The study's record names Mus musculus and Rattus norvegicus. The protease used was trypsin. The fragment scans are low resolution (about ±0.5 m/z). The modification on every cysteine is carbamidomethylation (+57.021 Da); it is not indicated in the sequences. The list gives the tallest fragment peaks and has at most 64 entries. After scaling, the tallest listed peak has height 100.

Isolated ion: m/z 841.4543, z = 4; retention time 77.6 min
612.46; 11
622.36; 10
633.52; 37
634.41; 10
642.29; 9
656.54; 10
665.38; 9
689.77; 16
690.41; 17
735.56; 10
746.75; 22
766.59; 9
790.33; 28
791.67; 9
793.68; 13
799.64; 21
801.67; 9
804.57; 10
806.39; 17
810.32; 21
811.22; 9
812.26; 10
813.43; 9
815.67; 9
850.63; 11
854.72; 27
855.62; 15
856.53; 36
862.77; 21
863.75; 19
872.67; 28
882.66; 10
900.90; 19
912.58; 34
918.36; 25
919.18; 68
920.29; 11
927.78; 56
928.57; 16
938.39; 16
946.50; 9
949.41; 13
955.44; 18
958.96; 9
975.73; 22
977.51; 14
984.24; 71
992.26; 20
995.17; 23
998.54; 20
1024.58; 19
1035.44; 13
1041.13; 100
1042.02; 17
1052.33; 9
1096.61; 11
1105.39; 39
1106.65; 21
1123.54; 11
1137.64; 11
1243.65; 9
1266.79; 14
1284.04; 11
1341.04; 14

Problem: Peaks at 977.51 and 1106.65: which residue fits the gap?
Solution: Delta = 129.14; match: glutamate (E) (residue mass 129.04).

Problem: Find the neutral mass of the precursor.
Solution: The neutral mass is 3361.788 Da, from (m/z − 1.00728) × 4.

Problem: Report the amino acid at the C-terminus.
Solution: That is lysine (K).

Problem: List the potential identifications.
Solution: QLEEEQRQLEILQQQLLHEQALLLEYK
Conf.: 99%
Runners-up: nothing close

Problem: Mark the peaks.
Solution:
642.29,b10++
665.38,y5
799.64,y13++
912.58,y22+++
927.78,y15++
977.51,y8
984.24,y16++
1105.39,y18++
1106.65,y9
1243.65,y10

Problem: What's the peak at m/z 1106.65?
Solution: m/z 1106.65 is due to y9, that is, the last 9 residues (EQALLLEYK), charge 1+.

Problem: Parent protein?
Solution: non-specific serine/threonine protein kinase (Tnik, A0A0G2K490, Rattus norvegicus), residues 450 to 476 (not unique: other genes encoding it, 1).

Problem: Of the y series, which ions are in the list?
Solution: y5, y8, y9, y10, y13, y15, y16, y18 and y22.

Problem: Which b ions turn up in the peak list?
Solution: b10.